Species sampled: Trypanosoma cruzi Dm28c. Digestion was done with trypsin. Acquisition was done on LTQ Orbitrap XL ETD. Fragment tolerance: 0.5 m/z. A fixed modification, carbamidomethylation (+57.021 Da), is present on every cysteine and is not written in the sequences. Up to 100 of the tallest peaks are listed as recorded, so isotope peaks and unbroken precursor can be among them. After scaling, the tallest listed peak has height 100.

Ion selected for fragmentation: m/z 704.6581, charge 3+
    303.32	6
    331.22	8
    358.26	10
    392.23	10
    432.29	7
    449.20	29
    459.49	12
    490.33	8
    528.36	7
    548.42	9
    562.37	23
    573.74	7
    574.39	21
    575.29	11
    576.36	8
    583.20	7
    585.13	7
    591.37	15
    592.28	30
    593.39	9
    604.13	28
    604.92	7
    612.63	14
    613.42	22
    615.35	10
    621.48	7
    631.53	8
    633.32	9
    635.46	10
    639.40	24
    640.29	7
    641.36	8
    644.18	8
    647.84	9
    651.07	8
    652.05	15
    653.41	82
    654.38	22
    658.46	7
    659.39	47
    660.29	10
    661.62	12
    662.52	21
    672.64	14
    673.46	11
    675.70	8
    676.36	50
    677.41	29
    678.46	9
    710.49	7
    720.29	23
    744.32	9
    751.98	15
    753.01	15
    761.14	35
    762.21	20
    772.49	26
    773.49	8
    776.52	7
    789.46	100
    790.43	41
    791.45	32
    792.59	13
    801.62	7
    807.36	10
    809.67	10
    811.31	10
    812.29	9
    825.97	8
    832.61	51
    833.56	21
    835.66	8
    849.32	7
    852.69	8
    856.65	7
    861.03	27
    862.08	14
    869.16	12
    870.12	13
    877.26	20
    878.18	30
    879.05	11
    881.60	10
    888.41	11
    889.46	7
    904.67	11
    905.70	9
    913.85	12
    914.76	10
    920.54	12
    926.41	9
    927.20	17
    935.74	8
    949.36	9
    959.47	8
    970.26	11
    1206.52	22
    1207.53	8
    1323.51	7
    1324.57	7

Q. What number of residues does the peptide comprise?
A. 21 amino acid residues.

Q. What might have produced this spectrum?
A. SGAAASM[+15.9949]PGMMDTVLNLGMNK
ID confidence: confident
Runners-up: none found

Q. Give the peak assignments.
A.
358.26 → b5+
392.23 → y3+
432.29 → y4-NH3+
449.20 → y4+
562.37 → y5+
592.28 → b7+
593.39 → b7+ M+1
653.41 → b14-H2O++
659.39 → y6-NH3+
660.29 → y6-NH3+ M+1
662.52 → b14++
676.36 → y6+
677.41 → y6+ M+1
761.14 → y14++
789.46 → y7+
790.43 → y7+ M+1
832.61 → b17++
861.03 → b18++
878.18 → y16++
888.41 → y8+
889.46 → y8+ M+1
926.41 → b19++
1206.52 → b13-H2O+
1207.53 → b13-H2O+ M+1
1323.51 → b14+
1324.57 → b14+ M+1

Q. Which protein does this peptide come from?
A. pyruvate, phosphate dikinase (TCDM_00696, V5BBD4), residues 98 to 118.

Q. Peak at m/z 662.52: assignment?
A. At m/z 662.52: b14++, corresponding to the first 14 residues (SGAAASMPGMMDTV), charge 2+.

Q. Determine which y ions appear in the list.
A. y3, y4, y5, y6, y7, y8, y14 and y16.

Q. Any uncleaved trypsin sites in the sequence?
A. The peptide contains none.